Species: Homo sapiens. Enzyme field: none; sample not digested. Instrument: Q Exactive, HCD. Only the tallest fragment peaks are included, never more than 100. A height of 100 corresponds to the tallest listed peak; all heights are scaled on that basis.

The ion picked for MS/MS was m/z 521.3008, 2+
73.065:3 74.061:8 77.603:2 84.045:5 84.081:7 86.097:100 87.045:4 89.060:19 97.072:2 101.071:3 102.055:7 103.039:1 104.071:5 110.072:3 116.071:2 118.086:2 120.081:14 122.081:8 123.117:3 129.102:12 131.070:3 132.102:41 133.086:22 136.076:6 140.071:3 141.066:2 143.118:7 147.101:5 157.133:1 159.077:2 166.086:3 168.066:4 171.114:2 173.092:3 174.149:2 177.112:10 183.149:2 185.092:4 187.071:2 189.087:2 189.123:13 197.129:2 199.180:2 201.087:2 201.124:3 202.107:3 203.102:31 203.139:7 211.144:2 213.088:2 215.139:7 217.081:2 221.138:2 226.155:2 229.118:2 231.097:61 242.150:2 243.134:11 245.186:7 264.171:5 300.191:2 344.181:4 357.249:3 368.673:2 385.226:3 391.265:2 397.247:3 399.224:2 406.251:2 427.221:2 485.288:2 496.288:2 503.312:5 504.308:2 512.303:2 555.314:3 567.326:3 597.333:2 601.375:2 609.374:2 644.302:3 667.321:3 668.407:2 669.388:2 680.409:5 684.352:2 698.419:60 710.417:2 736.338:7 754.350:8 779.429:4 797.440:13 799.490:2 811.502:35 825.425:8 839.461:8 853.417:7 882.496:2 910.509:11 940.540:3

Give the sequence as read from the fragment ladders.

From precursor m/z 521.3008 and charge 2+, the neutral mass comes to 1040.587 Da.

Start at 19.018 (water plus a proton) and follow the y series from the C-terminus:
y1 132.102: +113.084 = L/I
y2 203.139: +71.037 = A
y? 601.375: +398.236 = unidentified residues
y? 698.419: +97.044 = P
y? 811.502: +113.083 = L/I
y? 940.540: +129.038 = E
From: last y ion; to: whole peptide (MH+); difference: 101.05 = T

b ladder from the N-terminus, baseline proton = 1.007:
b2 231.097: +230.090 = tentatively E + T, or M + V, order unknown
b3 344.181: +113.084 = L/I
b5 597.333: +253.152 = tentatively P + R, order unknown
b6 710.417: +113.084 = L/I
b7 839.461: +129.044 = E
b8 910.509: +71.048 = A
Remainder from the last b ion to MH+ minus water: 113.07 = L/I

Given the precursor mass, the b ion at 597.333 and the y ion at 601.375 break bonds that are 156.11 apart: R

The matching sequence is TELPRLEAL, which has a calculated mass of 1040.587 Da. Note that the steps do not separate L from I.

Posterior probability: 99%
Annotated peaks: a_1 = 74.06 | imm(E-18) = 84.05 | imm(L/I) = 86.10 | imm(E) = 102.06 | y_1 = 132.10 | int. EA-28 = 173.09 | int. LP-28 = 183.15 | int. EA = 201.09 | a_2 = 203.10 | y_2 = 203.14 | int. LP = 211.14 | b_2-18 = 213.09 | int. EL-28 = 215.14 | b_2 = 231.10 | int. EL = 243.13 | b_3 = 344.18 | y_7-18(2+) = 397.25 | y_7(2+) = 406.25 | int. ELPR = 496.29 | int. PRLEA = 567.33 | b_5 = 597.33 | y_5 = 601.38 | y_6-18 = 680.41 | y_6 = 698.42 | b_6 = 710.42 | y_7 = 811.50 | b_7 = 839.46 | b_8 = 910.51 | y_8 = 940.54